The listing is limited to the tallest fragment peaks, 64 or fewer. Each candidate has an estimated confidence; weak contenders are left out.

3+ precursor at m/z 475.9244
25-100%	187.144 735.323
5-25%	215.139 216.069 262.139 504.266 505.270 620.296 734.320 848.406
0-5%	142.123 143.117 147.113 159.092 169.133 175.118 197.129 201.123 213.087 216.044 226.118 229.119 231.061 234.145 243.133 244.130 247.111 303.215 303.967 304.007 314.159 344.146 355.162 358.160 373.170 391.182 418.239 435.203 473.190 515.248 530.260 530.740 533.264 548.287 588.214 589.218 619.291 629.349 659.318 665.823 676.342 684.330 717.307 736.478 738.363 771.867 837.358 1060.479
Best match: ILHQHLGPPEER
Confidence: leaning
Other candidates: none
Matched peaks: 175.118 [y1] | 530.260 [y4] | 314.159 [y5^2+] | 684.330 [y6] | 629.349 [b5]
Likely co-fragmented peptide: TIDDLEDK/2 at m/z 474.73, with 147.113 [y1] | 215.139 [b2] | 262.139 [y2] | 391.182 [y3] | 504.266 [y4] | 619.291 [y5] | 734.320 [y6]

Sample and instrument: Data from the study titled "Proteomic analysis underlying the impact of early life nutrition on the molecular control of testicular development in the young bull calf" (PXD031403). The sample derives from Bos taurus. Experimental condition: material: testes parenchyma. Digest: trypsin. Acquisition: HCD on Q Exactive.